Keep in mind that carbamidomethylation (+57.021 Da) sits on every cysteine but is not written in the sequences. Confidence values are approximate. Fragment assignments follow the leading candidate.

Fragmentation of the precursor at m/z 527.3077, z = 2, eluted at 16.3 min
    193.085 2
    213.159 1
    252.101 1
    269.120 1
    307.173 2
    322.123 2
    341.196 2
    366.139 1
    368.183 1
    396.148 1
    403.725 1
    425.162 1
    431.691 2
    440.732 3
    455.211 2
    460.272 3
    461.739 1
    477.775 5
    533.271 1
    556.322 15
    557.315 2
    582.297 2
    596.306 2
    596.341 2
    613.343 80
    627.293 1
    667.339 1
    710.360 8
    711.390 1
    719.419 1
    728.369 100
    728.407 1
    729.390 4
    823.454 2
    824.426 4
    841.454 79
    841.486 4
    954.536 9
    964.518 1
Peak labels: y5 (556.322) | y6 (613.343) | y6 2+ (307.173) | y7 (728.369) | y8 (841.454) | y9 (954.536) | y9 2+ (477.775) | b2 (213.159) | y7-H2O (710.360) | y8-H2O (823.454) | y8-NH3 (824.426)
Putative peptide: VLIDGPNVAR (confidence 99%)
Elemental formula: C46H80N14O14; Precursor mass error: +2.8 ppm; Intensity explained: 86%; Bonds covered: 5 of 9; From protein: Ribosomal 60S subunit protein L14B (DAPK24_025630, A0AAV5R552); Protein's organism: Pichia kluyveri; Observed mass: 1052.601 Da; Order not fixed by the main ion series: P6-R10

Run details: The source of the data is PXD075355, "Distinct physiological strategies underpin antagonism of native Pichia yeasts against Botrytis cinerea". Organisms in this study: Pichia kudriavzevii and Pichia kluyveri. Sample conditions: material: cells from culture; treatment: mono-culture. Proteins were subjected to digestion with trypsin. Data acquired on timsTOF Pro.